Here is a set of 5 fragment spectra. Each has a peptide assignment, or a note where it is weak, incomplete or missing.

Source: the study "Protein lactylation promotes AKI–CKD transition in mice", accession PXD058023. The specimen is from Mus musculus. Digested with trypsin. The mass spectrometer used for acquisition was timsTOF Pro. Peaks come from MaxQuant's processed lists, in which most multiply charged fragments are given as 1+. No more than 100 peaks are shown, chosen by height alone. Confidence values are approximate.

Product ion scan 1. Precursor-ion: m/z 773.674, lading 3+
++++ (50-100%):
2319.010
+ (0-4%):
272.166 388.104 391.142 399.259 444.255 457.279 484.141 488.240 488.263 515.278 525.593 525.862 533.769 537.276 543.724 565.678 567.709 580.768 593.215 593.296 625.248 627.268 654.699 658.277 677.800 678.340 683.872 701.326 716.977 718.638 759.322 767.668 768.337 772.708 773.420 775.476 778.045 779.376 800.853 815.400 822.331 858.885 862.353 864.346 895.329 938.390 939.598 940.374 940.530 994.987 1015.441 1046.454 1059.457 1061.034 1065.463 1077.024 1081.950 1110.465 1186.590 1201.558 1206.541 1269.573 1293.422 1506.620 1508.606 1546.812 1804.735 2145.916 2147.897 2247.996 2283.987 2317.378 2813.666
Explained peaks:
| m/z | ion |
|---|---|
| 862.353 | y6 |
| 1110.465 | y8 +FT |
| 1804.735 | y13 |
| 938.390 | y14²⁺ +A |
| 2247.996 | y17 +TGK[hydroxyisobutyryl] |
| 515.278 | b5 |
| 678.340 | b6 +Y |
| 815.400 | b7 +H |
| 858.885 | b14²⁺ |
| 1065.463 | y16-NH3²⁺ |
| 767.668 | precursor-H2O³⁺ |
| 2319.010 | precursor |
Match: ATGK[hydroxyisobutyryl]AYHPHC[Carbamidomethyl]FTC[Carbamidomethyl]VMC[Carbamidomethyl]HR
How sure: 35%
Alternative assignments: -

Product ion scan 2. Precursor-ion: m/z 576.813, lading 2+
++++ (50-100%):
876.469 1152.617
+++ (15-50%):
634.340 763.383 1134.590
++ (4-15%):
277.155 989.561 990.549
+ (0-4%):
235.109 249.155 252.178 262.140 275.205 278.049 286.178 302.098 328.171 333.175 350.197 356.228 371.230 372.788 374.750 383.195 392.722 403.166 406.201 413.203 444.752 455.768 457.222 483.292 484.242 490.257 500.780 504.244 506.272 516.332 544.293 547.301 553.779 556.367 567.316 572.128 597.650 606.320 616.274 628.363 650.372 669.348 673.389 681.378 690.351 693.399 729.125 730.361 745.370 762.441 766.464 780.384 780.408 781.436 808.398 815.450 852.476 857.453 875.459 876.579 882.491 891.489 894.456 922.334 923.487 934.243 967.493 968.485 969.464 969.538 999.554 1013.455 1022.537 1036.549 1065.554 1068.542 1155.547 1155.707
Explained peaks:
| m/z | ion |
|---|---|
| 262.140 | y2 +DK |
| 333.175 | y3 +A |
| 547.301 | y4 +K[hydroxyisobutyryl] |
| 634.340 | y5 +S |
| 763.383 | y6 +E |
| 876.469 | y7 +L |
| 989.561 | y8 +L |
| 277.155 | b2 +YL |
| 606.320 | b5 +LES |
| 891.489 | b7 +K[hydroxyisobutyryl]A |
| 745.370 | y6-H2O |
| 1152.617 | precursor |
| 286.178 | K[hydroxyisobutyryl]A internal |
Match: YLLESK[hydroxyisobutyryl]ADK
How sure: 85%
Alternative assignments: -
Modified residues: hydroxyisobutyrylation on K6
Monoisotopic mass: 1151.6074 Da

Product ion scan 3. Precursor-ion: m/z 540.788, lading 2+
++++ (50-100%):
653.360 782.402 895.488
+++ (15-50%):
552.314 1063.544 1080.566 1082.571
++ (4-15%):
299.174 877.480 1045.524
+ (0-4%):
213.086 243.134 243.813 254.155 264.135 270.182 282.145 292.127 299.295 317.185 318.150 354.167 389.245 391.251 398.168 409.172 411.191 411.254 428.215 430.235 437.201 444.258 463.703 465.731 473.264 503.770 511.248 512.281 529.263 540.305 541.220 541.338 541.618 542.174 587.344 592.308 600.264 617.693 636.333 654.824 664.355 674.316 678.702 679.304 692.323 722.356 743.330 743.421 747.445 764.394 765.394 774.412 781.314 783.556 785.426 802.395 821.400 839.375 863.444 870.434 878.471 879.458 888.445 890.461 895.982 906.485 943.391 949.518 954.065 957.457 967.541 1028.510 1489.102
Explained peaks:
| m/z | ion |
|---|---|
| 389.245 | y2 +K[hydroxyisobutyryl]R |
| 552.314 | y3 +Y |
| 653.360 | y4 +T |
| 782.402 | y5 +E |
| 895.488 | y6 +L |
| 512.281 | y7²⁺ +Q |
| 299.174 | b3 +GQL |
| 428.215 | b4 +E |
| 529.263 | b5 +T |
| 692.323 | b6 +Y |
| 636.333 | y4-NH3 |
| 764.394 | y5-H2O |
| 877.480 | y6-H2O |
| 878.471 | y6-NH3 |
| 503.770 | y7-NH3²⁺ |
| 282.145 | b3-NH3 |
| 411.191 | b4-NH3 |
| 511.248 | b5-H2O |
| 674.316 | b6-H2O |
| 888.445 | b7-H2O |
| 1080.566 | precursor |
| 243.134 | LE internal |
Match: GQLETYK[hydroxyisobutyryl]R
How sure: 90%
Alternative assignments: -
Modified residues: hydroxyisobutyrylation on K7
Monoisotopic mass: 1079.5611 Da

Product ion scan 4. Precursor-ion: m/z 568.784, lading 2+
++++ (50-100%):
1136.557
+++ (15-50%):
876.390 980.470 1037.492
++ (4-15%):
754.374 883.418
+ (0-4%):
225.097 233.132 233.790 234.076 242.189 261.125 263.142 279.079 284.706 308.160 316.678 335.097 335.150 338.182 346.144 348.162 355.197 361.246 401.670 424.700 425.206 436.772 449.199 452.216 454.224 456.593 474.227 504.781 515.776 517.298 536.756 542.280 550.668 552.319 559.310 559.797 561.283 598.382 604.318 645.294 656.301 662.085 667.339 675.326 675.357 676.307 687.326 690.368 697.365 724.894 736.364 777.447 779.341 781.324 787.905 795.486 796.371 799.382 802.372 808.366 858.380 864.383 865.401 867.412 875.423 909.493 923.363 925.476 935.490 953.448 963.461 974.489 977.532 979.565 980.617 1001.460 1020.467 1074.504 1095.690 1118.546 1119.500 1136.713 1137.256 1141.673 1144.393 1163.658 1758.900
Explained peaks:
| m/z | ion |
|---|---|
| 338.182 | y2 +YR |
| 552.319 | y3 +K[hydroxyisobutyryl] |
| 667.339 | y4 +D |
| 754.374 | y5 +S |
| 883.418 | y6 +E |
| 980.470 | y7 +P |
| 1037.492 | y8 +G |
| 799.382 | b7 |
| 736.364 | y5-H2O |
| 865.401 | y6-H2O |
| 1020.467 | y8-NH3 |
| 452.216 | b5-H2O |
| 1136.557 | precursor |
Match: VGPESDK[hydroxyisobutyryl]YR
How sure: 90%
Alternative assignments: -
Modified residues: hydroxyisobutyrylation on K7
Monoisotopic mass: 1135.5510 Da

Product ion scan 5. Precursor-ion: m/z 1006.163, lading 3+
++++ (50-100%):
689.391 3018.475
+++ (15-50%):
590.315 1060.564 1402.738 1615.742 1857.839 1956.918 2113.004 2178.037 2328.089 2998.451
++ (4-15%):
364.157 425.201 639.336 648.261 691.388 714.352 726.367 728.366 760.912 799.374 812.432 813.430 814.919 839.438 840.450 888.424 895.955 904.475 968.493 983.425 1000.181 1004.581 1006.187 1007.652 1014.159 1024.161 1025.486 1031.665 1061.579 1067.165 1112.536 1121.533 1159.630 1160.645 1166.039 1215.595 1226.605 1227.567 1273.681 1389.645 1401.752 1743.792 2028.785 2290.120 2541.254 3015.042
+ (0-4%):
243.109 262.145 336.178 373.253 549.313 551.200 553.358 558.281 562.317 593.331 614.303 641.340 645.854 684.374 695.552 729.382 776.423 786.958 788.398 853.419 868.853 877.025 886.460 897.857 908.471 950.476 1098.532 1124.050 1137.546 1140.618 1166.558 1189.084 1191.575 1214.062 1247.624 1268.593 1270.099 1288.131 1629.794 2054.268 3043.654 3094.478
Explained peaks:
| m/z | ion |
|---|---|
| 262.145 | y2 +DK |
| 425.201 | y3 +Y |
| 639.336 | y4 +K[hydroxyisobutyryl] |
| 726.367 | y5 +S |
| 839.438 | y6 +I |
| 968.493 | y7 +E |
| 1389.645 | y10 +YEE |
| 1615.742 | y12 +PE |
| 1743.792 | y13 +Q |
| 1857.839 | y14 +N |
| 1956.918 | y15 +V |
| 2113.004 | y17 +GV |
| 2328.089 | y19 +SQ |
| 1214.062 | y20²⁺ +V |
| 364.157 | b3 +YAE |
| 590.315 | b5 +LL |
| 689.391 | b6 +V |
| 776.423 | b7 +S |
| 904.475 | b8 +Q |
| 1060.564 | b10 +GV |
| 1159.630 | b11 +V |
| 1273.681 | b12 +N |
| 1401.752 | b13 +Q |
| 2178.037 | b19 |
| 950.476 | y7-H2O |
| 799.374 | y12-H2O²⁺ |
| 1112.536 | y18-NH3²⁺ |
| 886.460 | b8-H2O |
| 1288.131 | b22-NH3²⁺ |
| 243.109 | NQ internal |
| 551.200 | EYEE internal |
Match: YAELLVSQGVVNQPEYEEEISK[hydroxyisobutyryl]YDK
How sure: 90%
Alternative assignments: -
Modified residues: hydroxyisobutyrylation on K22
Monoisotopic mass: 3015.4601 Da